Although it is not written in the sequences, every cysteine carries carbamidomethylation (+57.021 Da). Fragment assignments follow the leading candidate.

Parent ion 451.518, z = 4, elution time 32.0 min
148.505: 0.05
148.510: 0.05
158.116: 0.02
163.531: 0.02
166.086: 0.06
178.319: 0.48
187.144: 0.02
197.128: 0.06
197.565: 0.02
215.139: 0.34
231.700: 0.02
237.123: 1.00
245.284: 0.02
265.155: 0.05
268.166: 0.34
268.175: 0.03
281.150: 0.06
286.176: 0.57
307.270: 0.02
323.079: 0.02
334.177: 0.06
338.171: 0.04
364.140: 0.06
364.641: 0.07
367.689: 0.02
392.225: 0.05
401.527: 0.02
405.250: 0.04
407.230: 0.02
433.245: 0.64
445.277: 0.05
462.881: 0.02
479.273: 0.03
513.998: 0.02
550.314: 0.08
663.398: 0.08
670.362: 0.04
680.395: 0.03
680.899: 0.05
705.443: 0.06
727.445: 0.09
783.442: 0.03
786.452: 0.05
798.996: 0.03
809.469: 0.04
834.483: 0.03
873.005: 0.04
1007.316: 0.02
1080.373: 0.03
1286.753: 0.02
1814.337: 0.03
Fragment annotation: 479.273 is z4+, 705.443 is z6+, 834.483 is z7+, 680.395 is z12++, 445.277 is c4+, 786.452 is c7+, 550.314 is c10++, 663.398 is c12++, 727.445 is c13++, 680.899 is z12++ isotope
Likeliest peptide: GLEKRQGALELIKKGY 90%
Mods: none; Protein match: Complement C3 (C3, P01024); Taxon: Homo sapiens

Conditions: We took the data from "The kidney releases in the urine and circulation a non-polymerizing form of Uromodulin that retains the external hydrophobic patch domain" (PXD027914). The biological source of the sample is Homo sapiens. Experimental condition: method: Orbitrap Fusion Lumos, chymotrypsin digest, EThcD. Proteolysis was carried out with chymotrypsin. Ion dissociation was performed by EThcD.